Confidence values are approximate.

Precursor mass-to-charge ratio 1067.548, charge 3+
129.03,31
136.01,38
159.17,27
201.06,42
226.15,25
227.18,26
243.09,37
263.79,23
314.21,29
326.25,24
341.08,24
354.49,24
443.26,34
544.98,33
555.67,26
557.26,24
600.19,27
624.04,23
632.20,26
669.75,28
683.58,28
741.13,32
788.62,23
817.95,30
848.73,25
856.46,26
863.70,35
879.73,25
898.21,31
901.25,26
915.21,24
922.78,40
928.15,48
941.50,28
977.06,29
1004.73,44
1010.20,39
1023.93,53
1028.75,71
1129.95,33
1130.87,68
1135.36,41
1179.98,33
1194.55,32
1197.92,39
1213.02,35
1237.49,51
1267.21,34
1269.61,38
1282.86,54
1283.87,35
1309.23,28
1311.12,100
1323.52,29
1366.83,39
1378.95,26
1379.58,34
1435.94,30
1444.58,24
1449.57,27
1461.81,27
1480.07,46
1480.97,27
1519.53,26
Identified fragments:
y8: 1028.75
y10: 1269.61
y11: 1366.83
y12 2+: 741.13
y19 2+: 1129.95
y20 2+: 1194.55
y22 2+: 1323.52
y23 2+: 1379.58
y24 2+: 1444.58
y25 2+: 1480.07
b2: 243.09
b3: 314.21
b4: 443.26
b25 2+: 1449.57
b2-NH3: 226.15
immonium Y: 136.01
First choice: NQAEIEQEMAALQYTNPQLLEQLKIER
Certainty: 99%
Other possibilities: none
Modified residues: none; Monoisotopic mass: 3199.6183 Da; Intensity explained: 26%; Bonds covered: 11 of 26; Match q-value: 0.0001

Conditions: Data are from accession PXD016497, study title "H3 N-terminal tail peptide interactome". The specimen is from Xenopus laevis. Conditions of this sample: material: egg extract; extract: biotinylated H3.3 N-terminal tail peptide pull-down, streptavidin beads. Proteolytic enzyme: trypsin. For these measurements the instrument was Orbitrap Fusion and fragmentation was done by HCD. Fragment m/z values are accurate only to about 0.5.